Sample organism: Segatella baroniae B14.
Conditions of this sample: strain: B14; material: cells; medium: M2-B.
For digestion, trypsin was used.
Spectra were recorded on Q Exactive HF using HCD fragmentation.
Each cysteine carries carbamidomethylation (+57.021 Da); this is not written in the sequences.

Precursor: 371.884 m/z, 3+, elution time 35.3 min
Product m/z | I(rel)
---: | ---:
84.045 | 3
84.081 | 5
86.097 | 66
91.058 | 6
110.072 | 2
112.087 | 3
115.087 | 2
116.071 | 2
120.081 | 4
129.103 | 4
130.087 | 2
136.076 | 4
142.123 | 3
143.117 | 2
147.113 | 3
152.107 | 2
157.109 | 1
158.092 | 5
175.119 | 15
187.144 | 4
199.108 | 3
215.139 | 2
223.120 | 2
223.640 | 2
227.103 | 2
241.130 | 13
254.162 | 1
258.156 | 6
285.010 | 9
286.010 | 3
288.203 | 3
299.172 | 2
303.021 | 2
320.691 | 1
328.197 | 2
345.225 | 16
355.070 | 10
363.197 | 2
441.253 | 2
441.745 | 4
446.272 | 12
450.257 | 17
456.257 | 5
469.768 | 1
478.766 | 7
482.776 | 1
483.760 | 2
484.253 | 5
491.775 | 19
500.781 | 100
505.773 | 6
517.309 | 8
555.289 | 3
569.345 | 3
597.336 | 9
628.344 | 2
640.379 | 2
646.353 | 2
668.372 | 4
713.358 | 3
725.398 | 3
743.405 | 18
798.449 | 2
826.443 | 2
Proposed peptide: LTRPEATGLR
Confidence in the match: 99%
PTMs: none; Share of listed intensity explained: 77%; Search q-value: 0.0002; Organism: Segatella baroniae; Order not fixed by the main ion series: none
Assigned peaks:
84.045,Imm-E-H2O
86.097,Imm-L/I
112.087,Imm-R-NH3
157.109,y1-H2O
158.092,y1-NH3
175.119,y1
187.144,a2
199.108,internal PE-CO
215.139,b2
223.640,y4 2+
227.103,internal PE
254.162,internal RP
258.156,internal TR
288.203,y2
299.172,b5 2+
328.197,y3-NH3
345.225,y3
363.197,y7-H2O 2+
441.253,y8-H2O 2+
441.745,y8-NH3 2+
446.272,y4
450.257,y8 2+
484.253,internal TRPE
491.775,y9-H2O 2+
500.781,y9 2+
517.309,y5
569.345,a5
597.336,b5
628.344,y6-H2O
640.379,a6
646.353,y6
668.372,b6
725.398,y7-H2O
743.405,y7
798.449,a8
826.443,b8